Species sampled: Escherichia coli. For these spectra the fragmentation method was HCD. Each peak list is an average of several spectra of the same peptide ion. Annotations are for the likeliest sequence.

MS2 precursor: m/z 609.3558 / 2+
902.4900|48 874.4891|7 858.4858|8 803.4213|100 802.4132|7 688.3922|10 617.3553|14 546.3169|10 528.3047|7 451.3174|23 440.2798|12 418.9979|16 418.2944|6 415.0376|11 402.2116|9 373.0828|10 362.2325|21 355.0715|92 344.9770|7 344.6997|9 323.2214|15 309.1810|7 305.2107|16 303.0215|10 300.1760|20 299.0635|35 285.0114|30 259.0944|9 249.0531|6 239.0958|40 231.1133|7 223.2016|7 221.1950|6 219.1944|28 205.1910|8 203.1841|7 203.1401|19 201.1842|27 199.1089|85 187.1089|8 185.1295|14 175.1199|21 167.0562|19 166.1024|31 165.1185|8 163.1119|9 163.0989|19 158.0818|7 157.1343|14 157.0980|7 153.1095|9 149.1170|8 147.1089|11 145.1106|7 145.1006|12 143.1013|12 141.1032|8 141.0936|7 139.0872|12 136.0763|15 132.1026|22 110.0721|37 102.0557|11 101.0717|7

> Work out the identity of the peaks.
132.1026 y1; 185.1295 y2-H2O; 203.1401 y2; 305.2107 cleaved tag; 362.2325 b1; 528.3047 b3-H2O; 546.3169 b3; 617.3553 b4; 688.3922 b5; 803.4213 b6; 874.4891 a7; 902.4900 b7

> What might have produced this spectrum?
(itraq8)-GPSAAN(deam)VIAL
Est. probability: 0.99

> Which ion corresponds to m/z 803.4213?
You are looking at b6 at m/z 803.4213, which corresponds to the first 6 residues (GPSAAN), charge 1+.